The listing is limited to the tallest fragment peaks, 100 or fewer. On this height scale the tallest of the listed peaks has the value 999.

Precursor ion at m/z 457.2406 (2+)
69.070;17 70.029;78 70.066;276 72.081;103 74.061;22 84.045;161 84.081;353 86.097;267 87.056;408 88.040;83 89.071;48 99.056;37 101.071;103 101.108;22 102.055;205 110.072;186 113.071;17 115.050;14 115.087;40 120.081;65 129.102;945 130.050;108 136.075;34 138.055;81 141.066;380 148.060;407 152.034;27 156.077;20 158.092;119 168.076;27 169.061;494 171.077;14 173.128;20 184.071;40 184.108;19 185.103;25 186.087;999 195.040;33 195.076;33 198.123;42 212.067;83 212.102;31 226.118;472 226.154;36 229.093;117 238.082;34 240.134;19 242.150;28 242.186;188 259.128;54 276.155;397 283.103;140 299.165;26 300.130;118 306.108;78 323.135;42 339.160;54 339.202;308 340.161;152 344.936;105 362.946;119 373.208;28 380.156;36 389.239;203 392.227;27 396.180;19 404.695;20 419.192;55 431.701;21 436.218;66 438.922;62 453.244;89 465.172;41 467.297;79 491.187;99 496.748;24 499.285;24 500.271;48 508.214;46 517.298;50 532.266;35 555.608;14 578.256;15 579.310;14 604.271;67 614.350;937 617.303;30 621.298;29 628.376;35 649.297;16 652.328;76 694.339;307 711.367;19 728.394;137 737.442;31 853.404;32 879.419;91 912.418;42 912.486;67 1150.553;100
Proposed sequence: ANNPQLKE
Estimated probability: 0.99
Runners-up: none
PTMs: none | Monoisotopic mass: 912.4665 Da | Precursor mass error: +0.2 ppm | Bond coverage: 6 of 7 | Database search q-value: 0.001 | From protein: Stress-induced-phosphoprotein 1 (STIP1, P31948)
Peak assignments:
ion	m/z
y1 +E	148.060
y2 +K	276.155
y3 +L	389.239
y4 +Q	517.298
y5 +P	614.350
y6 +N	728.394
b2 +AN	186.087
b3 +N	300.130
y1-H2O	130.050
y2-NH3	259.128
y4-H2O	499.285
y4-NH3	500.271
y5-NH3^2+	299.165
y6-NH3	711.367
b2-H2O	168.076
b2-NH3	169.061
b3-NH3	283.103
b4-NH3	380.156
b5-NH3	508.214
b6-NH3	621.298
a2	158.092
int NP-CO	184.108
int PQ-CO	198.123
int NP	212.102
int PQ	226.118
int NN	229.093
int QL	242.150
int LK	242.186
int PQL	339.202
int NPQ	340.161
int NPQL	453.244
int PQLK	467.297
imm P	70.066
imm E-H2O	84.045
imm K-NH3	84.081
imm L/I	86.097
imm N	87.056
imm Q	101.071
imm K	101.108
imm E	102.055

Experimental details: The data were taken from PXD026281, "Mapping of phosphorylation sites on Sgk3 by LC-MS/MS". The biological source of the sample is Homo sapiens. The study maps phosphorylation sites on recombinant human Sgk3 kinase purified from two expression hosts, insect Sf9 cells and human HEK 293T cells, to check stimulation loop, turn motif and hydrophobic motif phosphorylation. Each purified protein was digested with GluC and analysed by LC-MS/MS. Proteolysis was carried out with Glu-C. The instrument used was Q Exactive. Note that fragments of known charge are reported as if singly charged.